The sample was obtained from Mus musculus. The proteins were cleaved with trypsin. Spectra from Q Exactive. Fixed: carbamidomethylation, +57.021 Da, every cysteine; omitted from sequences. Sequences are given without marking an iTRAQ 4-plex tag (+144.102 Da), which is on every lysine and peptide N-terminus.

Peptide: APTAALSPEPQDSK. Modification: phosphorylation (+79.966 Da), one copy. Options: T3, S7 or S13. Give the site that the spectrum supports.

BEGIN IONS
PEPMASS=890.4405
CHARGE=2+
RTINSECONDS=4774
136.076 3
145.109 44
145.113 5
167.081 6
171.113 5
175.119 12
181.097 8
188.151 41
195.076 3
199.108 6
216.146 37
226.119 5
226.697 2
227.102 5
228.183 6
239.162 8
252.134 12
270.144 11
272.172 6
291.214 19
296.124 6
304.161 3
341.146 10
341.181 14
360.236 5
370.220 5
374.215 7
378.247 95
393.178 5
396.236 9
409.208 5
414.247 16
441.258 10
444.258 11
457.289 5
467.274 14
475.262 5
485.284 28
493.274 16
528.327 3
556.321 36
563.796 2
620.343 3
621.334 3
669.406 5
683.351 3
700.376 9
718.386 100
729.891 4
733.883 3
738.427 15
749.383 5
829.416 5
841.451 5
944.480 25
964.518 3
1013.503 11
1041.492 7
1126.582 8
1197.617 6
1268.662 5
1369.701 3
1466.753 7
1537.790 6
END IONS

The location is S7: APTAALS(ph)PEPQDSK. Evidence: b3 at 414.247, b4 at 485.284 and b5 at 556.321. Fits S7. Does not fit T3. The site that agrees with y2 at 378.247, y5 at 718.386 and y7 at 944.480 is S7 and not S13.

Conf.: near certain
Fragment assignments: 145.109 whole tag, 171.113 internal PT-CO, 181.097 internal PT-H2O, 188.151 a1, 199.108 internal PT, 216.146 b1, 226.119 internal PQ, 227.102 internal PE, 252.134 internal PTA-H2O, 270.144 internal PTA, 291.214 y1, 341.146 internal PQD, 341.181 internal PTAA, 360.236 y2-H2O, 378.247 y2, 396.236 b3-H2O, 414.247 b3, 457.289 a4, 467.274 b4-H2O, 475.262 y3-H2O, 485.284 b4, 493.274 y3, 528.327 a5, 556.321 b5, 563.796 y9-H3PO4++, 621.334 y4, 669.406 b6, 700.376 y5-H2O, 718.386 y5, 733.883 y13-H3PO4++, 738.427 b7-H3PO4, 829.416 y6-H2O, 841.451 precursor-H3PO4++, 944.480 y7, 964.518 b9-H3PO4, 1013.503 y8-H3PO4, 1126.582 y9-H3PO4, 1197.617 y10-H3PO4, 1268.662 y11-H3PO4, 1369.701 y12-H3PO4, 1466.753 y13-H3PO4